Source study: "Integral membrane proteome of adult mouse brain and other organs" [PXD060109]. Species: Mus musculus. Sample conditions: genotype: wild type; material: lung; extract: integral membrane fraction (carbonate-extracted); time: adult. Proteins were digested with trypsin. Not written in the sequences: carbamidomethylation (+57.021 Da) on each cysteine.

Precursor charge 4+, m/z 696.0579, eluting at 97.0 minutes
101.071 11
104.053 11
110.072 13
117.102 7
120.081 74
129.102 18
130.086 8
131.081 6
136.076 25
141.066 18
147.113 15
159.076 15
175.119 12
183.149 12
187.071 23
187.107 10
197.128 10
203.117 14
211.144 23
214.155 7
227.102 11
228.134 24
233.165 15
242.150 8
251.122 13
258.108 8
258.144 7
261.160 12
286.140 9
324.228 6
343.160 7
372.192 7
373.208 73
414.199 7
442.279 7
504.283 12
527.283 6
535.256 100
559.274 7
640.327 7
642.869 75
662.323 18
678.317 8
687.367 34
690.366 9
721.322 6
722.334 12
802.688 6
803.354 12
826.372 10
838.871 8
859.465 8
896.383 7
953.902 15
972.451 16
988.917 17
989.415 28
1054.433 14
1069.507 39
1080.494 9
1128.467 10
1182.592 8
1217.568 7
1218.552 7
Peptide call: ADVQLFMADDAYSHHSGVDYADPEK (high, 99%)
PTMs: none | Precursor mass error: +0.0 ppm | Intensity explained: 40% | Bonds covered: 12 of 24 | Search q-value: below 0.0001 | Neutral mass: 2780.202 Da | Stretches of unproven order: A1-D2, A8-Y12, S13-H15, S16-D19, A21-D22, P23-E24
Matched peaks:
101.071 11 Q immonium
104.053 11 M immonium
110.072 13 H immonium
117.102 7 n/a
120.081 74 F immonium
129.102 18 y1-H2O
130.086 8 y1-NH3
131.081 6 n/a
136.076 25 Y immonium
141.066 18 n/a
147.113 15 y1
159.076 15 a2
175.119 12 n/a
183.149 12 n/a
187.071 23 b2
187.107 10 y3++
197.128 10 n/a
203.117 14 n/a
211.144 23 n/a
214.155 7 n/a
227.102 11 n/a
228.134 24 n/a
233.165 15 n/a
242.150 8 n/a
251.122 13 n/a
258.108 8 n/a
258.144 7 a3
261.160 12 n/a
286.140 9 b3
324.228 6 n/a
343.160 7 int. DVQ
372.192 7 n/a
373.208 73 y3
414.199 7 b4
442.279 7 n/a
504.283 12 n/a
527.283 6 b5
535.256 100 n/a
559.274 7 y5
640.327 7 n/a
642.869 75 n/a
662.323 18 n/a
678.317 8 n/a
687.367 34 n/a
690.366 9 n/a
721.322 6 y13++
722.334 12 y6
802.688 6 n/a
803.354 12 n/a
826.372 10 n/a
838.871 8 n/a
859.465 8 n/a
896.383 7 n/a
953.902 15 n/a
972.451 16 n/a
988.917 17 y18++
989.415 28 y18++ M+1
1054.433 14 y19++
1069.507 39 n/a
1080.494 9 y10
1128.467 10 n/a
1182.592 8 n/a
1217.568 7 n/a
1218.552 7 n/a
Further peaks fit a co-eluting peptide: IPLPPSWTDNPR, 2+, precursor 696.87. Ions: y1 175.12, b2 211.14, b3 324.23, y8 972.45, y9 1069.51, y10 1182.59